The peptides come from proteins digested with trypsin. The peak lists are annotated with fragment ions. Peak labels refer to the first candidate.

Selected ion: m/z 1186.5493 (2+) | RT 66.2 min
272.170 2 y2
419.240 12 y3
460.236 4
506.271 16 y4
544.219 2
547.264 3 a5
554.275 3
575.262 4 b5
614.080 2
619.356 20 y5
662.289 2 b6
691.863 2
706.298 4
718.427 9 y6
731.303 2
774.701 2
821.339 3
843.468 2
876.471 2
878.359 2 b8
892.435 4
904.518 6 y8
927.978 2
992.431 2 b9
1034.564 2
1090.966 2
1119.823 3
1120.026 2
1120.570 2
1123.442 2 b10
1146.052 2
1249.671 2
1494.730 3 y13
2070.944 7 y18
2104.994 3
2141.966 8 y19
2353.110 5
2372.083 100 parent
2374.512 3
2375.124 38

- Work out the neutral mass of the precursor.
  Take the m/z, subtract 1.00728, multiply what remains by 2, and you get 2371.084 Da.

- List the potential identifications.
  * MVAWSSSENMSEESVVLSFPR: near certain